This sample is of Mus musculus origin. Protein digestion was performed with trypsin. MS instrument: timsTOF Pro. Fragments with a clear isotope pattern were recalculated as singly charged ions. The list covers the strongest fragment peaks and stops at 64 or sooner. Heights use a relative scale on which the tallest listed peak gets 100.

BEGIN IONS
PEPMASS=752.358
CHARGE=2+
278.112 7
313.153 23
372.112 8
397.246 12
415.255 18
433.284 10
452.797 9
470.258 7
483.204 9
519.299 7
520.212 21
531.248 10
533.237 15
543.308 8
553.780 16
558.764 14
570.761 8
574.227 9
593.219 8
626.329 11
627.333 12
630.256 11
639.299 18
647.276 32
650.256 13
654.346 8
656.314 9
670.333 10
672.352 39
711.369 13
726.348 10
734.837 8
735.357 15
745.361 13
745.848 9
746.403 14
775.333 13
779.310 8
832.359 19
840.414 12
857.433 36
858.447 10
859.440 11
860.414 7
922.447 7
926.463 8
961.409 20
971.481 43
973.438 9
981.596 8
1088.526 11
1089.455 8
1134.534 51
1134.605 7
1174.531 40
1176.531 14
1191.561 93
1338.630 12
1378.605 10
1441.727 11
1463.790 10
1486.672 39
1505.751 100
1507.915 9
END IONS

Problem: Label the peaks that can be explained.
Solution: 313.15 y2 +FF; 533.24 y4 +YG; 647.28 y5 +N; 775.33 y6 +Q; 832.36 y7 +G; 961.41 y8 +E; 1089.46 y9 +Q; 415.26 b3 +LSK[+86.0368]; 543.31 b4 +Q; 672.35 b5 +E; 857.43 b7 +GQ; 971.48 b8 +N; 1134.53 b9 +Y; 1191.56 b10 +G; 1338.63 b11 +F; 630.26 y5-NH3; 397.25 b3-H2O; 654.35 b5-H2O; 711.37 b6-H2O; 840.41 b7-NH3; 558.76 b9-H2O^2; 1174.53 b10-NH3; 278.11 NY internal

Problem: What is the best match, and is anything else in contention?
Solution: LSK[+86.0368]QEGQNYGFF
Confidence in the match: very likely